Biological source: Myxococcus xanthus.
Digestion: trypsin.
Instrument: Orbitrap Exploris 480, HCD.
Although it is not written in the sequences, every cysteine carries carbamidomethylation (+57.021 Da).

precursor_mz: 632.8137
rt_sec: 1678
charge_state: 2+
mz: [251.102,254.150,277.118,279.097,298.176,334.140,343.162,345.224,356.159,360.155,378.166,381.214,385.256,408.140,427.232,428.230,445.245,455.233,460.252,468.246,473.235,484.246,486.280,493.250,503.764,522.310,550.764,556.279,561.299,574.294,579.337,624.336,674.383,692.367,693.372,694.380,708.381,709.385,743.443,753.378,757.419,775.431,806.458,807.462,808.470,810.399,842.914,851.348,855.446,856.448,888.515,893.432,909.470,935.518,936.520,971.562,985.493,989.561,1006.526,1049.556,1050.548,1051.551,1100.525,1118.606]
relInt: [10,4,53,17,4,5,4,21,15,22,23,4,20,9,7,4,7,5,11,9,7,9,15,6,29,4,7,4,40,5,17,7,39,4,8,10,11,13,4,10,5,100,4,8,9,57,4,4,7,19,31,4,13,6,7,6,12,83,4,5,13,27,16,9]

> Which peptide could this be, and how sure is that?
(-17.03)-QFPVGGEVSFSK (0.99)

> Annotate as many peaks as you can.
- 810.399: y8+
- 503.764: y10++
- 356.159: b3+
- 909.470: y9+
- 753.378: y7+
- 468.246: y4+
- 427.232: a4+
- 455.233: b4+
- 381.214: y3+
- 1006.526: y10+
Probably co-isolated: FETLTLTDLGR, 2+, precursor 633.34. Ions: b2+ 277.118, y3+ 345.224, b3+ 378.166, y4+ 460.252, y5+ 561.299, y6+ 674.383, y7+ 775.431, y8+ 888.515, y9+ 989.561, y10+ 1118.606